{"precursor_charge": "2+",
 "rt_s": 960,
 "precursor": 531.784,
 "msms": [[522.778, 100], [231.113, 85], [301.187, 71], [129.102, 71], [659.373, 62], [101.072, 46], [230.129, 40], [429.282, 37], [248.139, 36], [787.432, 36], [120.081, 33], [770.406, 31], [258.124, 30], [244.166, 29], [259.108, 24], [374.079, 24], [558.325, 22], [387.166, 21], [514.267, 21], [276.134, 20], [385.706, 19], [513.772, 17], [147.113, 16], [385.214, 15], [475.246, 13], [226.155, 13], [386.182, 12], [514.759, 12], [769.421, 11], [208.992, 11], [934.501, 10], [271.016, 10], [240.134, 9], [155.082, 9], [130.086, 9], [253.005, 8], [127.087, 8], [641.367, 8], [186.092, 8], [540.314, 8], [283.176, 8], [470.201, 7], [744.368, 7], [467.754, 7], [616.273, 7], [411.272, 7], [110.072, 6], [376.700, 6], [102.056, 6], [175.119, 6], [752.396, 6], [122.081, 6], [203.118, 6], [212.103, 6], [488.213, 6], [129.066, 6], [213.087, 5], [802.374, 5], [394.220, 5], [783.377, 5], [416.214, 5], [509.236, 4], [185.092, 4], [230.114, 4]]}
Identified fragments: 147.113 y1 +K, 244.166 y2 +P, 301.187 y3 +G, 429.282 y4 +K, 558.325 y5 +E, 659.373 y6 +T, 787.432 y7 +Q, 394.220 y7^2+, 934.501 y8 +F, 467.754 y8^2+, 276.134 b2 +QF, 129.102 y1-H2O, 130.086 y1-NH3, 226.155 y2-H2O, 283.176 y3-H2O, 411.272 y4-H2O, 540.314 y5-H2O, 641.367 y6-H2O, 769.421 y7-H2O, 770.406 y7-NH3, 385.214 y7-H2O^2+, 385.706 y7-NH3^2+, 258.124 b2-H2O, 259.108 b2-NH3, 386.182 b3-H2O, 387.166 b3-NH3, 488.213 b4-NH3, 616.273 b5-H2O, 744.368 b6-H2O, 802.374 b7-NH3, 101.072 a1, 248.139 a2, 522.778 parent-H2O^2+, 127.087 GP-CO internal, 155.082 GP internal, 212.103 QT-H2O internal, 230.114 QT internal, 416.214 TEKG internal, 102.056 imm(E), 120.081 imm(F)
Suggested sequence: QFQTEKGPK (prob. 99%)
Modifications: none
Formula: C47H75N13O15
Intensity explained: 73%
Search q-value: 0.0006
Stretches of unproven order: none

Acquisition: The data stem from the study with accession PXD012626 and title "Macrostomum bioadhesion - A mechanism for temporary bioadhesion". Organism of origin: Macrostomum lignano. The sample: strain: DV1. The protease used was trypsin. The fragmentation method was HCD, and the measurements were made on Q Exactive.